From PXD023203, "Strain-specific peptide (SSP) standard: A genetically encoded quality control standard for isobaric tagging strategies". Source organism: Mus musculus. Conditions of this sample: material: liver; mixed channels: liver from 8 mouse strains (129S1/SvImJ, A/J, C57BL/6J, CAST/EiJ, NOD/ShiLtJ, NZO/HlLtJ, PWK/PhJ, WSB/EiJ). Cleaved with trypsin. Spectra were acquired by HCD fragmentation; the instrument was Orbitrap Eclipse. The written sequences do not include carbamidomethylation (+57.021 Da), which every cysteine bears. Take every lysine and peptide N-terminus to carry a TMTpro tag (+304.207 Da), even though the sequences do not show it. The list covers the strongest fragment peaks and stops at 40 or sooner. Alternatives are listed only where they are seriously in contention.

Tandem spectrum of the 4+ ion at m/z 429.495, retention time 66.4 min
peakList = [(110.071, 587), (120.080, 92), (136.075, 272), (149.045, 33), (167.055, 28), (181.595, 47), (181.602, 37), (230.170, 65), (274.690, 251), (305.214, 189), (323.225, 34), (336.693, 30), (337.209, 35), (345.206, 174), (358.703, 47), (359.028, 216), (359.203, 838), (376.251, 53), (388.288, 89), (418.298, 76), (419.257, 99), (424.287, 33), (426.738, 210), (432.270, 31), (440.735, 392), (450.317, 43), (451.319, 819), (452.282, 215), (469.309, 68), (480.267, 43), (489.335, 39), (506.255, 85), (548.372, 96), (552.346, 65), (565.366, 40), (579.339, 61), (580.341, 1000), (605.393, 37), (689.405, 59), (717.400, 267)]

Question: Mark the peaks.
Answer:
immonium H: 110.071
immonium F: 120.080
immonium Y: 136.075
y2 2+: 274.690
whole tag: 305.214
b3 2+: 359.203
a1: 424.287
b4 2+: 440.735
y1: 451.319
b1: 452.282
b5 2+: 506.255
y2: 548.372
a2: 552.346
b2: 580.341
y3: 605.393
a3: 689.405
b3: 717.400

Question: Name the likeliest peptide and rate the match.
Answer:
* FQHYMVGPK 0.99

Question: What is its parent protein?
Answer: Indolethylamine N-methyltransferase (Inmt, P40936), residues 202 to 210.

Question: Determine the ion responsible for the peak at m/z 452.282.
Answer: The signal at m/z 452.282 is annotated b1: the first residue (F), charge 1+.

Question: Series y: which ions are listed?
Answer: y1, y2 and y3.

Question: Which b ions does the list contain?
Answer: b1, b2, b3, b4 and b5.